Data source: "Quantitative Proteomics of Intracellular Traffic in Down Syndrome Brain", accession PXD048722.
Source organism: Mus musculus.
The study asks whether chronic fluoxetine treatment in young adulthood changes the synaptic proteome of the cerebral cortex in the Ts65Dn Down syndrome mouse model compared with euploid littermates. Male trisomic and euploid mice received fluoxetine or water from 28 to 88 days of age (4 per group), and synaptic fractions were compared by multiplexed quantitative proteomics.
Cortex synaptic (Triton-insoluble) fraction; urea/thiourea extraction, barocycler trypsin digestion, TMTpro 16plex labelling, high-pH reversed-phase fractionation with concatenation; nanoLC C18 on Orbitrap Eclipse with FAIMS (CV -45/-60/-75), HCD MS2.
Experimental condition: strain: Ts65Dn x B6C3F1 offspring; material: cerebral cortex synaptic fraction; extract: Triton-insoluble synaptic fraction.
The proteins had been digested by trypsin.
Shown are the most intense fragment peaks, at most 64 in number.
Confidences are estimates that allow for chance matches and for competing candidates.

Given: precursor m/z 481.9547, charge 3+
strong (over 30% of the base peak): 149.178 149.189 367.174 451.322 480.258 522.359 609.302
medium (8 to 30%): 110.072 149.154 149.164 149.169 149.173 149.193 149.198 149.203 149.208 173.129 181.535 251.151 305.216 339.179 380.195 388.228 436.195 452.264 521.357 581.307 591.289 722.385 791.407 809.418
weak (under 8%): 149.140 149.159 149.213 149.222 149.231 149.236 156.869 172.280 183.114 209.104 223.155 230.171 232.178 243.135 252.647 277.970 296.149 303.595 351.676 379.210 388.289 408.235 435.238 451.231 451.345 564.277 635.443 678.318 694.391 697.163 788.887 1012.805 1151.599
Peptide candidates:
* TGAHLELSLAK(+304.21), confident, 99%
Calculated monoisotopic mass: 1442.8418 Da; Precursor error: +0.3 ppm; Matched intensity: 61%; Backbone bonds with an ion: 7 of 10; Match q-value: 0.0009; Organism: Mus musculus; Measured neutral mass: 1442.842 Da
Labelled peaks: y1 (451.322) | y2 (522.359) | b6 (609.302) | b4 (367.174) | b5 (480.258) | b8-H2O (791.407) | Imm-H (110.072) | b8 (809.418) | a5 (452.264) | a4 (339.179) | b7 (722.385) | cleaved tag (305.216) | a6 (581.307) | int HL (251.151) | int HLE (380.195) | b6-H2O (591.289) | a7 (694.391) | y3 (635.443) | int AHLE (451.231) | int GAHL (379.210) | b6-H2O(2+) (296.149) | int AH (209.104) | int LE (243.135) | int HL-CO (223.155)